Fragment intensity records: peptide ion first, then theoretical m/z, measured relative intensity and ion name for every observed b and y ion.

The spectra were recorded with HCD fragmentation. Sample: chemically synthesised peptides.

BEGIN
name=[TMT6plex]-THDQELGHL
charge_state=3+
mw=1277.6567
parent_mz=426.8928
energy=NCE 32
#	Ion m/z	Rel. Int.	assignment
1	132.10	19	y1
2	234.64	42	b2++
3	269.16	28	y2
4	292.16	49	b3++
5	326.18	30	y3
6	331.22	27	b1
7	356.18	65	b4++
8	420.71	100	b5++
9	439.27	15	y4
10	468.28	34	b2
11	477.25	21	b6++
12	505.76	31	b7++
13	568.31	11	y5
14	583.30	45	b3
15	696.37	8	y6
16	711.36	7	b4
17	811.39	7	y7
18	840.40	10	b5
19	953.49	4	b6
20	1010.51	14	b7
END

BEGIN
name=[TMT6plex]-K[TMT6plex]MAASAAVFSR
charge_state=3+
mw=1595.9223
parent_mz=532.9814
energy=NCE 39
#	Ion m/z	Rel. Int.	assignment
1	175.12	36	y1
2	262.15	4	y2
3	294.22	18	b1++
4	359.74	19	b2++
5	395.26	28	b3++
6	409.22	7	y3
7	430.78	15	b4++
8	474.29	29	b5++
9	508.29	6	y4
10	509.81	59	b6++
11	545.33	100	b7++
12	579.32	8	y5
13	587.43	2	b1
14	594.86	28	b8++
15	650.36	6	y6
16	668.40	2	b9++
17	711.91	6	b10++
18	737.39	11	y7
19	789.51	1	b3
20	808.43	11	y8
21	879.47	9	y9
22	1010.51	9	y10
23	1018.61	1	b6
24	1089.65	3	b7
END

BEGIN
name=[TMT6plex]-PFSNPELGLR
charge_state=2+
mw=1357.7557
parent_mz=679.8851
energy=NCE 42
#	Ion m/z	Rel. Int.	assignment
1	175.12	100	y1
2	288.20	10	y2
3	294.18	5	y5++
4	327.22	4	b1
5	345.22	14	y3
6	458.31	68	y4
7	474.29	27	b2
8	561.32	30	b3
9	587.35	3	y5
10	675.37	92	b4
11	684.40	39	y6
12	772.42	4	b5
13	798.45	9	y7
14	885.48	16	y8
15	901.46	29	b6
16	1014.55	7	b7
17	1032.55	8	y9
18	1071.57	8	b8
END

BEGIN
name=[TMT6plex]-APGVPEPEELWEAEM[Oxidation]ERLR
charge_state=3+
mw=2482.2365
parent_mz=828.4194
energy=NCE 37
#	Ion m/z	Rel. Int.	assignment
1	175.12	29	y1
2	222.66	16	y3++
3	287.18	4	y4++
4	288.20	9	y2
5	301.21	84	b1
6	360.69	6	y5++
7	398.26	3	b2
8	425.22	2	y6++
9	444.30	7	y3
10	455.28	23	b3
11	460.73	7	y7++
12	554.35	100	b4
13	573.35	2	y4
14	674.84	3	y10++
15	739.36	2	y11++
16	780.45	56	b6
17	852.41	11	y13++
18	920.46	4	y7
19	965.45	8	y15++
20	1006.54	6	b8
21	1092.03	8	y18++
22	1135.58	11	b9
23	1155.07	2	b18++
24	1248.67	7	b10
END

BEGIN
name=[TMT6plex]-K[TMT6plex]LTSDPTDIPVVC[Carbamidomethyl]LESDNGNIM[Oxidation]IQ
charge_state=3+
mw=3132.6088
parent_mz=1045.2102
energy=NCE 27
#	Ion m/z	Rel. Int.	assignment
1	147.08	8	y1
2	260.16	12	y2
3	407.20	15	y3
4	502.31	20	b5++
5	520.28	3	y4
6	601.36	3	b7++
7	658.88	54	b8++
8	691.34	2	y6
9	715.42	100	b9++
10	763.95	7	b10++
11	805.39	2	y7
12	813.48	33	b11++
13	863.01	29	b12++
14	943.03	10	b13++
15	999.57	7	b14++
16	1003.62	9	b5
17	1007.45	3	y9
18	1064.09	13	b15++
19	1107.61	2	b16++
20	1136.49	2	y10
21	1165.12	6	b17++
22	1222.14	4	b18++
23	1249.57	1	y11
24	1250.65	2	b19++
25	1307.68	7	b20++
26	1316.75	4	b8
27	1364.22	10	b21++
28	1409.60	2	y12
29	1429.83	9	b9
30	1494.28	2	b23++
31	1508.67	1	y13
32	1704.79	1	y15
END

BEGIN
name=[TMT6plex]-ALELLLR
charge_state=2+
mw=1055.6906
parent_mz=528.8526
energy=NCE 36
#	Ion m/z	Rel. Int.	assignment
1	175.12	92	y1
2	288.20	6	y2
3	301.21	19	b1
4	401.29	4	y3
5	414.29	14	b2
6	514.37	31	y4
7	543.33	71	b3
8	643.41	8	y5
9	656.42	100	b4
10	756.50	18	y6
11	769.50	82	b5
12	882.59	19	b6
END